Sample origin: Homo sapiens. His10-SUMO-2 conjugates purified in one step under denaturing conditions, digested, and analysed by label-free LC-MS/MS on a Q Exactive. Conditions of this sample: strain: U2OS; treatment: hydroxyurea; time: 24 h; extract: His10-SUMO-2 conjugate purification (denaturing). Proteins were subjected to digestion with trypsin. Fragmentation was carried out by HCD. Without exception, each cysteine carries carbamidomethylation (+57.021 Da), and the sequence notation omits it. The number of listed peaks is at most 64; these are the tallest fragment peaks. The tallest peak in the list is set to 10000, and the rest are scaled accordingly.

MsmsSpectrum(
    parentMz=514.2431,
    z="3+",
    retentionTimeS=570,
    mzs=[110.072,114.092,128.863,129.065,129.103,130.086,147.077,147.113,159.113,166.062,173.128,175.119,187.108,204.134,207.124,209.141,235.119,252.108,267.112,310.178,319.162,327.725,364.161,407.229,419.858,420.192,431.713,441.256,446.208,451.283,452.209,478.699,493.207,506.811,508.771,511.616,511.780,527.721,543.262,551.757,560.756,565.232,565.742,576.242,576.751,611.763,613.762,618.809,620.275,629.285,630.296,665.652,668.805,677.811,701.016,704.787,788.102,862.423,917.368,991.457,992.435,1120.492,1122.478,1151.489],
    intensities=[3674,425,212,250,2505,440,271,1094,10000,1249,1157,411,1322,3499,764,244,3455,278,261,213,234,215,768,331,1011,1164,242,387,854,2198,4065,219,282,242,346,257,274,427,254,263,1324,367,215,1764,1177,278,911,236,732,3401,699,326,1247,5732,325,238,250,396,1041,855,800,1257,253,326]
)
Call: SVPHEEYRSHDGK
How sure: high, 99%
Modified residues: none
Chemical formula: C65H97N21O23
Precursor mass error: +0.6 ppm
Matched intensity: 69%
Cleavages seen: 8 of 12
From protein: Myelin expression factor 2 (MYEF2, Q9P2K5)
Position in protein: 311-323
Organism: Homo sapiens
Observed mass: 1539.707 Da
Residues whose order the peaks leave open: S1-V2, Y7-H10
What each peak is: 147.113 is y1 | 204.134 is y2 | 319.162 is y3 | 862.423 is y7 | 431.713 is y7^2 | 991.457 is y8 | 560.756 is y9^2 | 629.285 is y10^2 | 419.858 is y10^3 | 677.811 is y11^2 | 452.209 is y11^3 | 187.108 is b2 | 129.103 is y1-H2O | 130.086 is y1-NH3 | 551.757 is y9-H2O^2 | 620.275 is y10-H2O^2 | 668.805 is y11-H2O^2 | 159.113 is a2 | 207.124 is PH-CO internal | 235.119 is PH internal | 364.161 is PHE internal | 493.207 is PHEE internal | 110.072 is immonium H | 420.192 is y10^3 iso1